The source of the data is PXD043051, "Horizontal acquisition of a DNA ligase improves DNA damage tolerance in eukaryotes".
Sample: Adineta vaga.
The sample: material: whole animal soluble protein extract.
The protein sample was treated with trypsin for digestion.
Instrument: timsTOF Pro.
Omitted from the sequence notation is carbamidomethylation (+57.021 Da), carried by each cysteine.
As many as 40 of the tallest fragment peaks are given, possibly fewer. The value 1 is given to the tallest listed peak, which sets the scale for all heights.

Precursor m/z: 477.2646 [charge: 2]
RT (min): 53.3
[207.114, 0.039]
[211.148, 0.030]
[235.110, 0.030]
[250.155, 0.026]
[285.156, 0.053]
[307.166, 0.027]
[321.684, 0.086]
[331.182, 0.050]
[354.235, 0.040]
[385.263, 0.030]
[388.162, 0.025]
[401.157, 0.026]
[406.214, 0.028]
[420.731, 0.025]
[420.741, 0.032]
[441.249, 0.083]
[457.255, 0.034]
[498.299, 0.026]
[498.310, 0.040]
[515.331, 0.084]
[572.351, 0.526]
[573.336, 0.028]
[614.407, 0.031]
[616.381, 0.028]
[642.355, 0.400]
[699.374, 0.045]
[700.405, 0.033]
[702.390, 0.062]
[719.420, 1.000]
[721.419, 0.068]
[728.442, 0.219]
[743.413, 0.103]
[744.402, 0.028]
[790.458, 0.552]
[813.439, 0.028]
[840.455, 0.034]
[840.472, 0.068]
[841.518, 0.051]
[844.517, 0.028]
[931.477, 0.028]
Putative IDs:
  YAFGNLLR [very strong]
Mods: none
Formula: C45H68N12O11
Calculated monoisotopic mass: 952.5131 Da
Precursor error: +1.7 ppm
Matched intensity: 57%
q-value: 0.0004
Precursor neutral mass: 952.515 Da
Fragment annotation:
207.114,a2
235.110,b2
285.156,int(GNL)
498.299,y4-NH3
515.331,y4
572.351,y5
702.390,y6-NH3
719.420,y6
790.458,y7